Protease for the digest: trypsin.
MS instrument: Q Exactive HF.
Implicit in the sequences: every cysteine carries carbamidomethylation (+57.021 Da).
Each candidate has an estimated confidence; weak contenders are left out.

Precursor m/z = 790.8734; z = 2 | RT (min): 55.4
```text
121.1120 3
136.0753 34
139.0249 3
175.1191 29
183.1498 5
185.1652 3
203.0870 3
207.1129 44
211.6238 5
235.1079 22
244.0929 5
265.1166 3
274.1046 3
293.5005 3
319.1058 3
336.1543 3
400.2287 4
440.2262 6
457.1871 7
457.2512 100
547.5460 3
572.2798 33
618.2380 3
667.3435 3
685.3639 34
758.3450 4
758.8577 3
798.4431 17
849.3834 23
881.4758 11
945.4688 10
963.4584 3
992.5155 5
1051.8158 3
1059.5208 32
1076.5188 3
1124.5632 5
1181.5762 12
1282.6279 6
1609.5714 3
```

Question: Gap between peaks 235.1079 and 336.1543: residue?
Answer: The peaks are 101.0464 apart, matching threonine (T) with residue mass 101.0477.

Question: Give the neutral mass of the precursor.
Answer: A neutral mass of 1579.732 Da follows from (m/z − 1.00728) × 2.

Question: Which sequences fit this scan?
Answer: AYTGDQM[+15.9949]ILDGPQR
Probability: 0.99

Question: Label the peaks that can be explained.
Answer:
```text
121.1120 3 ?
136.0753 34 Imm-Y
139.0249 3 ?
175.1191 29 y1
183.1498 5 ?
185.1652 3 ?
203.0870 3 ?
207.1129 44 a2
211.6238 5 ?
235.1079 22 b2
244.0929 5 internal-DQ
265.1166 3 internal-YT
274.1046 3 internal-TGD
293.5005 3 ?
319.1058 3 ?
336.1543 3 b3
400.2287 4 y3
440.2262 6 y4-NH3
457.1871 7 ?
457.2512 100 y4
547.5460 3 ?
572.2798 33 y5
618.2380 3 ?
667.3435 3 y6-H2O
685.3639 34 y6
758.3450 4 ?
758.8577 3 ?
798.4431 17 y7
849.3834 23 ?
881.4758 11 ?
945.4688 10 y8
963.4584 3 ?
992.5155 5 ?
1051.8158 3 ?
1059.5208 32 ?
1076.5188 3 ?
1124.5632 5 y10-CH4SO
1181.5762 12 ?
1282.6279 6 ?
1609.5714 3 ?
```

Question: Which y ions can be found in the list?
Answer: y1, y3, y4, y5, y6, y7 and y8.

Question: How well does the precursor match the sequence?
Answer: Theoretical m/z = 790.8723, thus error = +1.4 ppm.